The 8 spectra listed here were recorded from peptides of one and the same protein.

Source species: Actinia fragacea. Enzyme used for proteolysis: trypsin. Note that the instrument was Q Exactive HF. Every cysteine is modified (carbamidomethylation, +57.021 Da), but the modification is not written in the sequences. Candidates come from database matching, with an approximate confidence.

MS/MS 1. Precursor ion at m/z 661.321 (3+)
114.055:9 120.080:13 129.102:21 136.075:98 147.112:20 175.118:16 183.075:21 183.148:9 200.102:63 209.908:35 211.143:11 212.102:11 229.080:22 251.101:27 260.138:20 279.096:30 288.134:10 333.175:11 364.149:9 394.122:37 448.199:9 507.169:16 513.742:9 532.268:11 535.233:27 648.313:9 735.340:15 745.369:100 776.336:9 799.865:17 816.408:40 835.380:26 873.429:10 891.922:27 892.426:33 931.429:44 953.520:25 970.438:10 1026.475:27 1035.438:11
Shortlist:
  AQIAEDEAKHLEDEVER (0.99)
Matched peaks: 175.118 [y1 +R], 532.268 [y4 +EVE], 776.336 [y6 +ED], 1026.475 [y8 +HL], 513.742 [y8 2+], 735.340 [y12 2+], 799.865 [y13 2+ +E], 835.380 [y14 2+ +A], 891.922 [y15 2+ +I], 200.102 [b2 +AQ], 183.075 [b2-NH3], 892.426 [y15 2+ M+1]

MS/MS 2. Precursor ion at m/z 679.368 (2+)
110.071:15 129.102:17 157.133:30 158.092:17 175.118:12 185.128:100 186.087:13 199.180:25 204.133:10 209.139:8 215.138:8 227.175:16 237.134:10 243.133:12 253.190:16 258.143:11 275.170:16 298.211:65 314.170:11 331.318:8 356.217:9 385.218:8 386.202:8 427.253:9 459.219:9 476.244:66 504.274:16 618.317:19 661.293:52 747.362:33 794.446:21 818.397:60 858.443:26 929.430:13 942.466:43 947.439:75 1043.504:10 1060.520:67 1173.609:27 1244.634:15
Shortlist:
  IAILEAENTQQK (0.99)
Matched peaks: 275.170 [y2 +QK], 504.274 [y4 +TQ], 618.317 [y5 +N], 747.362 [y6 +E], 818.397 [y7 +A], 947.439 [y8 +E], 1060.520 [y9 +L], 1173.609 [y10 +I], 1244.634 [y11 +A], 185.128 [b2 +IA], 298.211 [b3 +I], 129.102 [y1-H2O], 258.143 [y2-NH3], 385.218 [y3-H2O], 386.202 [y3-NH3], 929.430 [y8-H2O], 1043.504 [y9-NH3], 157.133 [a2], 199.180 [int(IL-CO)], 215.138 [int(LE-CO)], 227.175 [int(IL)], 243.133 [int(LE)], 314.170 [int(LEA)], 356.217 [int(ILE)], 427.253 [int(AILE)]

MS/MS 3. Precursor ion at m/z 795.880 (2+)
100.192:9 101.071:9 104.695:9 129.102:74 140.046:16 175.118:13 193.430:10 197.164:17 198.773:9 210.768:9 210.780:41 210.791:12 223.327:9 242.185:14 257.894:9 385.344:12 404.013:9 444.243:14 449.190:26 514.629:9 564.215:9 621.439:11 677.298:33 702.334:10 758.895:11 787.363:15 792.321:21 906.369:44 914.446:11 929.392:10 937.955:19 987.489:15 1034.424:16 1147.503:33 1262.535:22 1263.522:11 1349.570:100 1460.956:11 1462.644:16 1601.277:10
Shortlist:
  KISDLQNDLDNCR (0.99)
Matched peaks: 175.118 [y1 +R], 449.190 [y3 +NC], 564.215 [y4 +D], 677.298 [y5 +L], 792.321 [y6 +D], 906.369 [y7 +N], 1034.424 [y8 +Q], 1147.503 [y9 +L], 1262.535 [y10 +D], 1349.570 [y11 +S], 1462.644 [y12 +I], 242.185 [b2 +KI], 444.243 [b4 +SD], 914.446 [b8], 787.363 [prec-NH3 2+], 101.071 [imm Q]

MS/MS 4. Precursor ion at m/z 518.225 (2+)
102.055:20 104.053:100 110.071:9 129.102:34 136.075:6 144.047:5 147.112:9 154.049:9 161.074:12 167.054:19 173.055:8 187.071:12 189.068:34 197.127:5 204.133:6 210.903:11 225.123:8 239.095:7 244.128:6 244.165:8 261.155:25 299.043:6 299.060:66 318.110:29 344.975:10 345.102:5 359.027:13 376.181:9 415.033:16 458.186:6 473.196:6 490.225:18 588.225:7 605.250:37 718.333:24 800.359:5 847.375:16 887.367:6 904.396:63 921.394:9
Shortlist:
  MGEIDNDNK (0.99)
Matched peaks: 147.112 [y1 +K], 261.155 [y2 +N], 376.181 [y3 +D], 490.225 [y4 +N], 605.250 [y5 +D], 718.333 [y6 +I], 847.375 [y7 +E], 904.396 [y8 +G], 189.068 [b2 +MG], 318.110 [b3 +E], 129.102 [y1-H2O], 244.128 [y2-NH3], 473.196 [y4-NH3], 588.225 [y5-NH3], 887.367 [y8-NH3], 161.074 [a2], 187.071 [int(GE)], 345.102 [int(DND)], 458.186 [int(IDND)], 102.055 [imm E], 104.053 [imm M]

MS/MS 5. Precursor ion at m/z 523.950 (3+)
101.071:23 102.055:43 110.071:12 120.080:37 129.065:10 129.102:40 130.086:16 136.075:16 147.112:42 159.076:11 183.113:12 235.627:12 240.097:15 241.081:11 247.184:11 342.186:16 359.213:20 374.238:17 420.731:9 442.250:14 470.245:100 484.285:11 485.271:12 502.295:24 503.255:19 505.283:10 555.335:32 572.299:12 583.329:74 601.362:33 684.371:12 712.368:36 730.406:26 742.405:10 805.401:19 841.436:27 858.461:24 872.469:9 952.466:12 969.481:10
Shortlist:
  RNAQLEQEVQNLK (0.99)
Matched peaks: 147.112 [y1 +K], 374.238 [y3 +NL], 502.295 [y4 +Q], 601.362 [y5 +V], 730.406 [y6 +E], 858.461 [y7 +Q], 342.186 [b3 +RNA], 470.245 [b4 +Q], 235.627 [b4 2+], 583.329 [b5 +L], 712.368 [b6 +E], 129.102 [y1-H2O], 130.086 [y1-NH3], 484.285 [y4-H2O], 485.271 [y4-NH3], 841.436 [y7-NH3], 420.731 [y7-H2O 2+], 442.250 [a4], 555.335 [a5], 684.371 [a6], 101.071 [imm Q], 102.055 [imm E]

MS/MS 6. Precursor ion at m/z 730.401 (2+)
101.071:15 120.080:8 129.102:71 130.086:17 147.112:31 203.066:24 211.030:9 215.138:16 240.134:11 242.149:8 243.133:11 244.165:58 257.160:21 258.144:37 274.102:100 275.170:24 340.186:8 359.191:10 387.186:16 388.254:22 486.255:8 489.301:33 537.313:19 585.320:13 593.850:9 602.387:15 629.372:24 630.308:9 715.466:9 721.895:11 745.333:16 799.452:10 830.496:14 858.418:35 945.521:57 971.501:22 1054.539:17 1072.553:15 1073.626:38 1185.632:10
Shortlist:
  SDALKDDIITLQK (0.99)
Matched peaks: 147.112 [y1 +K], 275.170 [y2 +Q], 388.254 [y3 +L], 489.301 [y4 +T], 602.387 [y5 +I], 715.466 [y6 +I], 830.496 [y7 +D], 945.521 [y8 +D], 1073.626 [y9 +K], 537.313 [y9 2+], 593.850 [y10 2+ +L], 629.372 [y11 2+ +A], 203.066 [b2 +SD], 274.102 [b3 +A], 387.186 [b4 +L], 630.308 [b6 +KD], 745.333 [b7 +D], 858.418 [b8 +I], 971.501 [b9 +I], 486.255 [b9 2+], 1072.553 [b10 +T], 1185.632 [b11 +L], 129.102 [y1-H2O], 130.086 [y1-NH3], 257.160 [y2-H2O], 258.144 [y2-NH3], 1054.539 [b10-H2O], 359.191 [a4], 721.895 [prec-NH3 2+], 215.138 [int(IT)], 242.149 [int(LQ)], 101.071 [imm Q]

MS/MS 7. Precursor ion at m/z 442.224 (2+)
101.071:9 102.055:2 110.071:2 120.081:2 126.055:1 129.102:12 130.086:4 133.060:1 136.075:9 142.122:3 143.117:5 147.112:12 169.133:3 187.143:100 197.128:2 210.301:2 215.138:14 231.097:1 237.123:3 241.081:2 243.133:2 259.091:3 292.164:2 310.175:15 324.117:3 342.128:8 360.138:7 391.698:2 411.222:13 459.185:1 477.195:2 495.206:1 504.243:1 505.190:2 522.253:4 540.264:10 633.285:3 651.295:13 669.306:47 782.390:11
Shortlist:
  TLEETYK (0.99)
Matched peaks: 147.112 [y1 +K], 310.175 [y2 +Y], 411.222 [y3 +T], 540.264 [y4 +E], 669.306 [y5 +E], 782.390 [y6 +L], 391.698 [y6 2+], 215.138 [b2 +TL], 129.102 [y1-H2O], 130.086 [y1-NH3], 292.164 [y2-H2O], 522.253 [y4-H2O], 651.295 [y5-H2O], 197.128 [b2-H2O], 187.143 [a2], 231.097 [int(ET)], 241.081 [int(EE-H2O)], 243.133 [int(LE)], 259.091 [int(EE)], 342.128 [int(EET-H2O)], 360.138 [int(EET)], 102.055 [imm E], 136.075 [imm Y]

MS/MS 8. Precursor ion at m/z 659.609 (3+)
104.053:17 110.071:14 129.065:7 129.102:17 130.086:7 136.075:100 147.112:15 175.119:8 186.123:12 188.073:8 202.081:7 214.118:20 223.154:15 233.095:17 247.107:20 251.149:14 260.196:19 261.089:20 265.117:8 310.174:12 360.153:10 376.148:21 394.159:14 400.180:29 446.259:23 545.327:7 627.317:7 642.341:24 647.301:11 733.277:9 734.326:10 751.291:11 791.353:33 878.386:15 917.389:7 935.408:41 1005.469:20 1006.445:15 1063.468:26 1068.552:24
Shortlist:
  METSSTNYGAGSGSSSYYK (0.99)
Matched peaks: 147.112 [y1 +K], 310.174 [y2 +Y], 647.301 [y5 +SSY], 734.326 [y6 +S], 791.353 [y7 +G], 878.386 [y8 +S], 935.408 [y9 +G], 1006.445 [y10 +A], 1063.468 [y11 +G], 261.089 [b2 +ME], 751.291 [b7], 129.102 [y1-H2O], 130.086 [y1-NH3], 917.389 [y9-H2O], 733.277 [b7-H2O], 233.095 [a2], 129.065 [int(GA)], 202.081 [int(GSG)], 104.053 [imm M], 136.075 [imm Y]

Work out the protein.
Major antigen-like (LOC116302485, A0A6P8ILG1, Actinia tenebrosa).